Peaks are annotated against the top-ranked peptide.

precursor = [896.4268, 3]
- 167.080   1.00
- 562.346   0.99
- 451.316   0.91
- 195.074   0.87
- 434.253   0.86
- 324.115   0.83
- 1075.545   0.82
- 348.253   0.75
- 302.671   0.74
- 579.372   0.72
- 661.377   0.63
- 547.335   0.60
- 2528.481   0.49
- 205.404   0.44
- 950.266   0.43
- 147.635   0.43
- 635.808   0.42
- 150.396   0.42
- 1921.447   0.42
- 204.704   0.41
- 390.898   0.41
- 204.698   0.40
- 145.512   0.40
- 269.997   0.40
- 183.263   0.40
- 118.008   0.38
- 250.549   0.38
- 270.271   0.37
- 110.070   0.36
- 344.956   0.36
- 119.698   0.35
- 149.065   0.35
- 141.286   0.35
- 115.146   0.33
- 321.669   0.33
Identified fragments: y1 +K[TMTpro] (451.316); y2 +Q (579.372); b1 +[TMTpro]-E (434.253); b2 +L (547.335); b4 +GG (661.377); b8 (1075.545); y2-NH3 (562.346)
Match: [TMTpro]-ELGGLEGDPS[Phospho]PEEDEGIQK[TMTpro]
Confidence: very likely
Calculated mass: 2686.2872 Da | Precursor error: -10.6 ppm | Bonds covered: 6 of 18 | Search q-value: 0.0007 | Measured neutral mass: 2686.259 Da | Order taken from the database: L5-D8, P9-I17

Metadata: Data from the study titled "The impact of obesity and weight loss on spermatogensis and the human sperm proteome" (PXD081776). Organism of origin: Homo sapiens. Obese participants were followed before and 3 and 6 months after bariatric surgery, and compared with normal-weight controls. Sperm and seminal fluid proteomes and phosphoproteomes were measured with TMT labelling. The protease here was trypsin. Measured on Q Exactive (HCD).